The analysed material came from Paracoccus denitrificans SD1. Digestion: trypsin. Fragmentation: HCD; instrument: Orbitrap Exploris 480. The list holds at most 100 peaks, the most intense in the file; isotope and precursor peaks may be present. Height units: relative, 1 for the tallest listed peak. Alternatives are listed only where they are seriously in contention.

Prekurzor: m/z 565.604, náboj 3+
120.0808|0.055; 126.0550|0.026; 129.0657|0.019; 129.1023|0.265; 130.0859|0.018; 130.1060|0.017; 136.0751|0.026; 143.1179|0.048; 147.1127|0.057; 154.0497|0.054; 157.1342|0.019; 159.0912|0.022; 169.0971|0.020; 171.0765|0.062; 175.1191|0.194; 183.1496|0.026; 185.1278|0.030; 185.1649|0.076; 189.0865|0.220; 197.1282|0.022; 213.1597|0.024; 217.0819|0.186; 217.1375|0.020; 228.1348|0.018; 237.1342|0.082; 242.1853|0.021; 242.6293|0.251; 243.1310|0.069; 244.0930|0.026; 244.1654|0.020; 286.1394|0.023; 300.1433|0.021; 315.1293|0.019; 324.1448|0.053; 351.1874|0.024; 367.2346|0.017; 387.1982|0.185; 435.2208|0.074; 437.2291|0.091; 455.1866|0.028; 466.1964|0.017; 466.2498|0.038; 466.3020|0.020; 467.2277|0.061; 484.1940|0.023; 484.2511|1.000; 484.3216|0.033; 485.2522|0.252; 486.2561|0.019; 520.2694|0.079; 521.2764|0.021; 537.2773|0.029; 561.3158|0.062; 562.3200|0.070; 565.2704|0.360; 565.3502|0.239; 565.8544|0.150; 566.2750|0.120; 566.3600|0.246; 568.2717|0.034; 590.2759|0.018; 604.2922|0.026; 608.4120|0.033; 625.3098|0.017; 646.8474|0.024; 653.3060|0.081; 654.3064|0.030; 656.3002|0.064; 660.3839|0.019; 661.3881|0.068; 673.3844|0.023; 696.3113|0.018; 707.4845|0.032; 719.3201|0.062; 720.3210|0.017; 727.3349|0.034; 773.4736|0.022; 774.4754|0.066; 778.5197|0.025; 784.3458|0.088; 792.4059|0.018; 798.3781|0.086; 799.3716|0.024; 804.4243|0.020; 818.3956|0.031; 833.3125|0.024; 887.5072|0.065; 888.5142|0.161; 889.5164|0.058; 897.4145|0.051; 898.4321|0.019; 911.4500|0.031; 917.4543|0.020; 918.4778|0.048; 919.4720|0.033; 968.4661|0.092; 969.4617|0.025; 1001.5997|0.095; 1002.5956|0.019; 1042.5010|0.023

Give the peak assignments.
[(175.1191, "y1 +R"), (387.1982, "y3 +PD"), (484.2511, "y4 +P"), (242.6293, "y4^2+"), (300.1433, "y5^2+ +D"), (656.3002, "y6 +G"), (727.3349, "y7 +A"), (798.3781, "y8 +A"), (911.4500, "y9 +L"), (1042.5010, "y10 +M"), (217.0819, "b2 +SE"), (653.3060, "b5 +IWH"), (784.3458, "b6 +M"), (968.4661, "b8 +LA"), (467.2277, "y4-17"), (189.0865, "a2"), (625.3098, "a5"), (129.0657, "int(AG)"), (157.1342, "int(LA-28)"), (185.1278, "int(LA)"), (244.0930, "int(AGD)"), (315.1293, "int(AAGD)"), (324.1448, "int(WH)"), (437.2291, "int(IWH)"), (455.1866, "int(WHM)"), (566.2750, "int(EIWH)"), (568.2717, "int(IWHM)"), (159.0912, "immonium W"), (243.1310, "y4^2+ iso1"), (485.2522, "y4 iso1"), (486.2561, "y4 iso2"), (654.3064, "b5 iso1"), (969.4617, "b8 iso1")]

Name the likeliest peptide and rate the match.
SEIWHMLAAGDPPDR 99%

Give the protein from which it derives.
Uncharacterized protein (Pden_1366, A1B1S3), residues 272 to 286.

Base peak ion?
The peak at m/z 484.2511 is the ion y4, which here means the last 4 residues (PPDR), charge 1+.